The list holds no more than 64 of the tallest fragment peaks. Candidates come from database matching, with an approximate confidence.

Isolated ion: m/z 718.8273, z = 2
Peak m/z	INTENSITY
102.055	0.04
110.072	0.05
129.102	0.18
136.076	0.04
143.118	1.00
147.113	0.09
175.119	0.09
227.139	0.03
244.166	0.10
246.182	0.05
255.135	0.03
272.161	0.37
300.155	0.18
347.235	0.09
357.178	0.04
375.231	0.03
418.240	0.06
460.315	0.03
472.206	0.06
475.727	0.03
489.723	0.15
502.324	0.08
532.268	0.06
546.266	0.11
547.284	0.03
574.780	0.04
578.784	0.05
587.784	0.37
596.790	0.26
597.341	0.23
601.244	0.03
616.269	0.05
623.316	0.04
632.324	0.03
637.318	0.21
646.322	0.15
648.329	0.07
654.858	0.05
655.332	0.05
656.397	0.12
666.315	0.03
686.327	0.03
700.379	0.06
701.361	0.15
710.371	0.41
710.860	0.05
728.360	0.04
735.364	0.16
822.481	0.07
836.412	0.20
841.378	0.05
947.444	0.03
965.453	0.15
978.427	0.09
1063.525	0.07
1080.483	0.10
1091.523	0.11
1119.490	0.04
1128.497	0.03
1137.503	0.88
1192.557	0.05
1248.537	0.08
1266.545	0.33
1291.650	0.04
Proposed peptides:
* [Carbamidomethyl]-IEGDETSTEAATR, 75%
* anything else, 25%
Ion assignments:
mz,ion
143.118,a1
1137.503,y11
272.161,a2
1266.545,y12
836.412,y8
300.155,b2
735.364,y7
965.453,y9
1080.483,y10
175.119,y1
1248.537,y12-H2O
648.329,y6
418.240,y4
472.206,b4
1119.490,y11-H2O
357.178,b3
102.055,Imm-E
547.284,y5
601.244,b5
947.444,y9-H2O

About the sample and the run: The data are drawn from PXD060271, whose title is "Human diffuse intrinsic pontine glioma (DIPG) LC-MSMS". Sampled organism(s): Homo sapiens. Conditions of this sample: material: cells; extract: anti-Flag immunoprecipitation. Digestion: trypsin. Which instrument and fragmentation? Q Exactive HF and HCD.